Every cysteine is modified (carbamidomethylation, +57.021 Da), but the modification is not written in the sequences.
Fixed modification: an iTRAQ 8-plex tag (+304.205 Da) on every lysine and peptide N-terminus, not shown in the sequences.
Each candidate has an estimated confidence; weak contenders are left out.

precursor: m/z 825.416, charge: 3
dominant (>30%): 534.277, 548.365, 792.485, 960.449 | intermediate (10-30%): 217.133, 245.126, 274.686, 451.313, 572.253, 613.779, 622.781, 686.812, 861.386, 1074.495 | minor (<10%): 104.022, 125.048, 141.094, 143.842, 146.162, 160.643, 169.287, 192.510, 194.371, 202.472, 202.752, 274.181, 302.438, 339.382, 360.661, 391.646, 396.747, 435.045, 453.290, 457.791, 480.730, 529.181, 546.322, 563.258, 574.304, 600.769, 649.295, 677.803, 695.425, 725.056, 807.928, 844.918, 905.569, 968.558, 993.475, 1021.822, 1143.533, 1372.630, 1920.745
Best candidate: NDPDDVNS(+79.97)TAGVLPFPK
Probability correct: 90%
Also possible: NDPDDVNST(+79.97)AGVLPFPK (10%)
These differ only in where the modification sits.
Modified residues: phosphorylation on S8
Chemical formula: C92[13C]14H169N26[15N]2O37P
Monoisotopic mass: 2473.2351 Da
Matched intensity: 60%
Backbone bonds with an ion: 9 of 16
Neutral mass: 2473.226 Da
Peak annotations for the leading candidate: y1 451.313, y2 548.365, y2^2+ 274.686, y3 695.425, y4 792.485, y4^2+ 396.747, y5 905.569, y5^2+ 453.290, b2 534.277, b5 861.386, b6 960.449, b7 1074.495, b11-H3PO4 1372.630, int PF-CO 217.133, int PF 245.126

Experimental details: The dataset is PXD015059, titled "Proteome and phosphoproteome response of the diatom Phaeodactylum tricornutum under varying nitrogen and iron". The biological source of the sample is Phaeodactylum tricornutum. Sample conditions: material: cells; fraction: fraction 2. What were the spectra measured on? LTQ Orbitrap Velos.